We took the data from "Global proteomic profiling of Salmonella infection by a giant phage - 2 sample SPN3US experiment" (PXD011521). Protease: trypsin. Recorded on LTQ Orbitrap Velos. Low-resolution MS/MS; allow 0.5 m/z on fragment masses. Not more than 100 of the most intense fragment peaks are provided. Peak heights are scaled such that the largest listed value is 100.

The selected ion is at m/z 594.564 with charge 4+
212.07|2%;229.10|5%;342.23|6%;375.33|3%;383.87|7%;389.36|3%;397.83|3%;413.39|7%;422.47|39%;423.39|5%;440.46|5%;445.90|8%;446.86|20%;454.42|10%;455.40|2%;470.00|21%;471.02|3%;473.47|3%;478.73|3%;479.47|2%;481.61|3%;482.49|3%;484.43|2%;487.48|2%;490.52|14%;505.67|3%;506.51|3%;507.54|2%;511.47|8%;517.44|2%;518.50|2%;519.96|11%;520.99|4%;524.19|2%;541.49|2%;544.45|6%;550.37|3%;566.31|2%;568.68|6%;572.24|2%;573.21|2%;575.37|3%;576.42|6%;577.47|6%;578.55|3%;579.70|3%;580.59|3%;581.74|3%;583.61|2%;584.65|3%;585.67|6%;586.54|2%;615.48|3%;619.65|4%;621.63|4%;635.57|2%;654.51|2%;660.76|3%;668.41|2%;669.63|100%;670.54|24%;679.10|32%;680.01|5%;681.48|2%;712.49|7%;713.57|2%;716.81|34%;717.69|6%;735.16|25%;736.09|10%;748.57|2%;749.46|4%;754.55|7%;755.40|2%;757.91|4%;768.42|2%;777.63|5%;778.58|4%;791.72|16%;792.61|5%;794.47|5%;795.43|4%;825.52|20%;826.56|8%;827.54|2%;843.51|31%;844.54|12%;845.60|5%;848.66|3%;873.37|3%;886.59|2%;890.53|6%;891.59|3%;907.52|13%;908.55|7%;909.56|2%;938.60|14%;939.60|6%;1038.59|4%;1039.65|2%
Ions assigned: y5 = 654.51, y12^2 = 669.63, y12^3 = 446.86, y13^2 = 735.16, y13^3 = 490.52, y14^2 = 791.72, y18^3 = 679.10, y19^3 = 716.81, b2 = 229.10, b3 = 342.23, b5 = 550.37, b7 = 794.47, b8 = 907.52, b8^2 = 454.42, b9 = 1038.59, b9^2 = 519.96, b7 13C = 795.43, b8 13C = 908.55, b9 13C = 1039.65
Peptide matches:
- NNIAHMLIMPSLMAAIITQHR - high
PTMs: none | Theoretical neutral mass: 2374.2436 Da